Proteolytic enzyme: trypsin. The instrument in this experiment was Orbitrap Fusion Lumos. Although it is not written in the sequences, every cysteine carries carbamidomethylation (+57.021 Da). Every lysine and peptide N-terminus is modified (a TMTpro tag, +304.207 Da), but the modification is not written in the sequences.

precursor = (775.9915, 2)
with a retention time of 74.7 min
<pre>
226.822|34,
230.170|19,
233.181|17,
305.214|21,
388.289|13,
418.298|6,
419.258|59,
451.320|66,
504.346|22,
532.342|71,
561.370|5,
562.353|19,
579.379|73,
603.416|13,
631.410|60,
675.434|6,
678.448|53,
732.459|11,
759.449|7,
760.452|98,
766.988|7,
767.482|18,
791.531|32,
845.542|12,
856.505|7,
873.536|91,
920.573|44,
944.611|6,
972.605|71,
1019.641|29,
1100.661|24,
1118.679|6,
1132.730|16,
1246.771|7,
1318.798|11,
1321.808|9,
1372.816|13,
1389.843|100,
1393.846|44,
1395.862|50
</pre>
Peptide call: NLVELVQK
Match confidence: very strong, 99%
Not ruled out: none close
Formula: C58[13C]14H125N13[15N]4O19
Theoretical neutral mass: 1549.9689 Da
Share of listed intensity explained: 73%
Bonds covered: 7 of 7
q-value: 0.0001
Order not shown by the fragments: none
Ion assignments: 305.214 [intact tag], 419.258 [b1+], 451.320 [y1+], 504.346 [a2+], 532.342 [b2+], 561.370 [y2-H2O+], 562.353 [y2-NH3+], 579.379 [y2+], 603.416 [a3+], 631.410 [b3+], 678.448 [y3+], 732.459 [a4+], 760.452 [b4+], 766.988 [p-H2O++], 767.482 [p-NH3++], 791.531 [y4+], 845.542 [a5+], 856.505 [b5-NH3+], 873.536 [b5+], 920.573 [y5+], 944.611 [a6+], 972.605 [b6+], 1019.641 [y6+], 1100.661 [b7+], 1132.730 [y7+]